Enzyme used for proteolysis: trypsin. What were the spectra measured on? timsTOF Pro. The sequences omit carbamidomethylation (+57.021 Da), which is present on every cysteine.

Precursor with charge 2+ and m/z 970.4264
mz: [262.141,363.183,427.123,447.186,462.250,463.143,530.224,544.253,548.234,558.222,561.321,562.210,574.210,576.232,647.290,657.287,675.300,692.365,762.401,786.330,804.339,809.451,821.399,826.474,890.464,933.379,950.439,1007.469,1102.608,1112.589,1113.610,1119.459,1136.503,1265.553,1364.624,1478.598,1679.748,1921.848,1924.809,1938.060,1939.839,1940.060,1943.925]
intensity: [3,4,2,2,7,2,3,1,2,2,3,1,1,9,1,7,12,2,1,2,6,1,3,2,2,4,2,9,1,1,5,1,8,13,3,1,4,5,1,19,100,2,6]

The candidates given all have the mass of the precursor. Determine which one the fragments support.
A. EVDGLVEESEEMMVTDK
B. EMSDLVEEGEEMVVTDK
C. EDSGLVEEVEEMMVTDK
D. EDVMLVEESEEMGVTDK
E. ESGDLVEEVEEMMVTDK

B, EMSDLVEEGEEMVVTDK. A count of matched b and y ions gives 4 for A, 19 for B, 4 for C, 4 for D and 4 for E.

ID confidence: confident, 99%
Annotation:
y2+ +DK 262.141
y3+ +T 363.183
y4+ +V 462.250
y5+ +V 561.321
y6+ +M 692.365
y7+ +E 821.399
y8+ +E 950.439
y9+ +G 1007.469
y10+ +E 1136.503
y11+ +E 1265.553
y12+ +V 1364.624
y15+ +SDL 1679.748
b4+ 463.143
b5+ +L 576.232
b6+ +V 675.300
b7+ +E 804.339
b8+ +E 933.379
b10+ +GE 1119.459
b13+ +EMV 1478.598
b5-H2O+ 558.222
b6-H2O+ 657.287
b7-H2O+ 786.330
a5+ 548.234
precursor+ 1939.839
internal MSDL 447.186